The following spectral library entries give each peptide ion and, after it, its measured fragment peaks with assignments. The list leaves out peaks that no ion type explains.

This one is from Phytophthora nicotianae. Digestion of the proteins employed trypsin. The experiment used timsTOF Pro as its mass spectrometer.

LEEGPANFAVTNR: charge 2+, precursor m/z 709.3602
243.14 48 b2
372.18 40 b3
390.21 107 y3
429.20 44 b4
489.28 86 y4
560.32 157 y5
597.28 11 b6
652.82 27 y12++
694.30 25 b7-NH3
700.85 17 prec-NH3++
707.39 160 y6
821.43 165 y7
840.39 18 b8-H2O
858.41 23 b8
892.46 56 y8
912.43 12 b9-NH3
989.52 382 y9
1010.50 21 b10-H2O
1028.51 27 b10
1046.54 240 y10
1157.57 64 y11-H2O
1158.56 13 y11-NH3
1175.58 502 y11
1417.72 999 prec
ID confidence: 99%

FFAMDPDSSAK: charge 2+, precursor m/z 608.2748
267.15 86 a2
295.15 60 b2
305.19 11 y3
366.18 97 b3
392.22 21 y4
461.21 17 y9++
604.30 351 y6
612.25 22 b5
701.31 22 y7-H2O
719.33 304 y7
850.36 424 y8
921.40 999 y9
1068.48 170 y10
ID confidence: 99%